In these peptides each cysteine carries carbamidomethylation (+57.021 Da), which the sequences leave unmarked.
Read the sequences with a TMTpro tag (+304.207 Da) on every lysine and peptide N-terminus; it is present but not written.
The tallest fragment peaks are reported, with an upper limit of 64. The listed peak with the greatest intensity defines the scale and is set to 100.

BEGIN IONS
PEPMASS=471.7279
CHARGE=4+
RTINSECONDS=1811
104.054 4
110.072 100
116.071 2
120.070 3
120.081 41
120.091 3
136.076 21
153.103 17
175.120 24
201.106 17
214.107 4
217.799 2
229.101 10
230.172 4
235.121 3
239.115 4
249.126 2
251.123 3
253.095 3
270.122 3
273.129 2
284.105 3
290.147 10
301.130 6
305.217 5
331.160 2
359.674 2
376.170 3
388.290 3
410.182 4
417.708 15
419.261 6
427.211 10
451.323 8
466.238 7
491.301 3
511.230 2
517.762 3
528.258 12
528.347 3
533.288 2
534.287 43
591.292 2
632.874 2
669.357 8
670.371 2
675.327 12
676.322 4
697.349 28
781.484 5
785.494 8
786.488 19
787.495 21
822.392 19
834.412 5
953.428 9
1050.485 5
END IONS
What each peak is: 175.120 -> y1; 290.147 -> y2; 427.211 -> y3; 214.107 -> y3(2+); 528.258 -> y4; 675.327 -> y5; 822.392 -> y6; 953.428 -> y7; 1050.485 -> y8; 419.261 -> b1; 534.287 -> b2; 697.349 -> b3; 834.412 -> b4; 417.708 -> b4(2+); 466.238 -> b5(2+); 410.182 -> y3-17; 511.230 -> y4-17; 669.357 -> a3; 201.106 -> int PM-28; 229.101 -> int PM; 235.121 -> int HP; 239.115 -> int TH; 249.126 -> int FT; 253.095 -> int HD; 301.130 -> int YH; 376.170 -> int PMF; 104.054 -> immonium M; 110.072 -> immonium H; 120.081 -> immonium F; 136.076 -> immonium Y; 305.217 -> intact tag
Assignment: NDYHPMFFTHDR (confidence 99%)
Mods: only the fixed ones
Elemental formula: C79[13C]7H119N21[15N]2O23S
Theoretical neutral mass: 1882.8745 Da
Mass error: +4.2 ppm
Share of listed intensity explained: 77%
Protein's organism: Mus musculus
Measured neutral mass: 1882.882 Da

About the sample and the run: The analysed material came from Mus musculus. The sample: material: medial prefrontal cortex. Peptides were produced with trypsin as the protease. The instrument used was Orbitrap Fusion Lumos.